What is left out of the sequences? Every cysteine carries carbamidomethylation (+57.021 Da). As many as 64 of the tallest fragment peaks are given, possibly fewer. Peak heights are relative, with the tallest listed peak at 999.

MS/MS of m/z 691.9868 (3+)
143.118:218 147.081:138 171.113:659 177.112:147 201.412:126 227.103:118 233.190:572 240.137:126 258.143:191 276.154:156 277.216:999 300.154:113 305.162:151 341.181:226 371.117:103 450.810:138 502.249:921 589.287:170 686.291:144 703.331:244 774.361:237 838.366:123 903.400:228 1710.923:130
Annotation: a2 (143.118), b2 (171.113), PE internal (227.103), y2-18 (258.143), y2 (276.154), AID internal (300.154), PDK internal (341.181), y4 (502.249), y5 (589.287), y6-17 (686.291), y6 (703.331), y7 (774.361), y15^2+ (838.366), y8 (903.400)
Best candidate: VAIDSPDKTDEEANSPEEK
Match confidence: 90%
Close rivals: nothing close
Chemical formula: C85H136N22O38 | Calculated monoisotopic mass: 2072.9386 Da | Share of listed intensity explained: 59% | Source protein: RRM domain-containing protein (BJF96_g2511, A0A2J8FCL4) | Location: 321-339 | Organism: Verticillium dahliae | Neutral mass: 2072.939 Da | Residues whose order the peaks leave open: V1-A2, I3-D4, S5-E11, P16-E17, E18-K19

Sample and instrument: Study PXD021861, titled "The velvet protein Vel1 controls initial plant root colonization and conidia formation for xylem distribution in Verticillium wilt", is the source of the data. The sample was sourced from Verticillium dahliae JR2. The peptides come from proteins digested with trypsin. The mass spectrometer used for acquisition was Q Exactive HF. Fragment m/z values are singly charged equivalents where a charge could be assigned, and as recorded otherwise.